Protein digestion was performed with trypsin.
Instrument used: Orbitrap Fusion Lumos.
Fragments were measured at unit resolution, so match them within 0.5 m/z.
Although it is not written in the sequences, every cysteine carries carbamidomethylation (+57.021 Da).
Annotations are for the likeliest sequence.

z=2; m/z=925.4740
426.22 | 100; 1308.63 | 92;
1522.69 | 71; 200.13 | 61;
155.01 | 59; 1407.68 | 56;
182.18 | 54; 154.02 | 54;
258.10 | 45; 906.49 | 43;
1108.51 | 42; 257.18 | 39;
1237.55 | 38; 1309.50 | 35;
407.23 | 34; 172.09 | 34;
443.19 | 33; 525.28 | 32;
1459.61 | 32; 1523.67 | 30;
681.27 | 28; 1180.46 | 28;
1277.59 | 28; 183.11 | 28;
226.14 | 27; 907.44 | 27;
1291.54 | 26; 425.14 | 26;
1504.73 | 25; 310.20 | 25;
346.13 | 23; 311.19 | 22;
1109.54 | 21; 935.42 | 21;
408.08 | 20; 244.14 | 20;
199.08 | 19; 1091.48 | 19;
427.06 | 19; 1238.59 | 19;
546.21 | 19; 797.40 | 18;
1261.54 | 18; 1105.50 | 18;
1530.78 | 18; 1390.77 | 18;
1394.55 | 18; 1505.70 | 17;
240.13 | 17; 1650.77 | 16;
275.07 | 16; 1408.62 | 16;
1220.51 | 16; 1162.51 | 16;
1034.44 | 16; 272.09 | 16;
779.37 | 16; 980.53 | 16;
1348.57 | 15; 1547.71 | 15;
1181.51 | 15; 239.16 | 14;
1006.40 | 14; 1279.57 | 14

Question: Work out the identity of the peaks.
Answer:
275.07: y2
346.13: y3
546.21: y5
906.49: y8
1108.51: y10
1237.55: y11
1308.63: y12
1407.68: y13
1522.69: y14
1650.77: y15
200.13: b2
443.19: b4
1504.73: b14
257.18: y2-18
258.10: y2-17
1091.48: y10-17
1220.51: y11-17
1291.54: y12-17
310.20: b3-18
425.14: b4-18
426.22: b4-17
525.28: b5-17
172.09: a2
1547.71: a15
427.06: b4-17 isotope
907.44: y8 isotope
1109.54: y10 isotope
1238.59: y11 isotope
1309.50: y12 isotope
1408.62: y13 isotope
1523.67: y14 isotope

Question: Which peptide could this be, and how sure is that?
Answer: QAKDVAESDRGFSLAQK
Certainty: very strong

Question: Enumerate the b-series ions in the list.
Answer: b2, b4 and b14.

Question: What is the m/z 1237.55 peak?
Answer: m/z 1237.55 is labelled y11, which refers to the last 11 residues (ESDRGFSLAQK), charge 1+.